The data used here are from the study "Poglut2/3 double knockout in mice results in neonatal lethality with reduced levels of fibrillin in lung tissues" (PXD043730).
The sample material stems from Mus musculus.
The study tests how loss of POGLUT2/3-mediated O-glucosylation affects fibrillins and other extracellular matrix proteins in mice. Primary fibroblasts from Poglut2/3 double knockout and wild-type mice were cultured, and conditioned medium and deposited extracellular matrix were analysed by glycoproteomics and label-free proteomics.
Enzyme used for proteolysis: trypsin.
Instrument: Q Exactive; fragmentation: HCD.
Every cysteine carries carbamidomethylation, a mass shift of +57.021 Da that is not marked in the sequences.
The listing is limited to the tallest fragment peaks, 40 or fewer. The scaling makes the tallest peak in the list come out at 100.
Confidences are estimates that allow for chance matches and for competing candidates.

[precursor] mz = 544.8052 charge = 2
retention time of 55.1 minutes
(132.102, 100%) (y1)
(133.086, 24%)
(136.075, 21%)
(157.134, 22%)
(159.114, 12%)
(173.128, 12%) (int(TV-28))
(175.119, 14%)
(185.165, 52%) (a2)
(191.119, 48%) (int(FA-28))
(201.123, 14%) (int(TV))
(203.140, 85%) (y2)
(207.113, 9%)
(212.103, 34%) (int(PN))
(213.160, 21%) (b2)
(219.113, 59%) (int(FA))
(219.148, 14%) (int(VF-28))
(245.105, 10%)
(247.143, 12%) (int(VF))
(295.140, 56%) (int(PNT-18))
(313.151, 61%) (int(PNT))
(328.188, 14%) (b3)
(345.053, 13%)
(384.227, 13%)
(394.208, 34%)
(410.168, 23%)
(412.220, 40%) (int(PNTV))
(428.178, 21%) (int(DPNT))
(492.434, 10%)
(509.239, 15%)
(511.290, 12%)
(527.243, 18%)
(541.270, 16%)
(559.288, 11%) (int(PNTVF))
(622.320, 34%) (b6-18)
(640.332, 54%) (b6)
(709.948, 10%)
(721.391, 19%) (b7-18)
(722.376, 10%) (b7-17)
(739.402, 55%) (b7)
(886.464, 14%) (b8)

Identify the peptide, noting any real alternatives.
VLDPNTVFAL
Reliability: confident, 99%

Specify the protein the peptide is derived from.
Alpha-1-antiproteinase (SERPINA1, P34955, Bos taurus), residues 197 to 206.

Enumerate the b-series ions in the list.
b2, b3, b6, b7 and b8.

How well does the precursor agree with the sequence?
Calculation gives m/z 544.8030, hence an error of +4.1 ppm.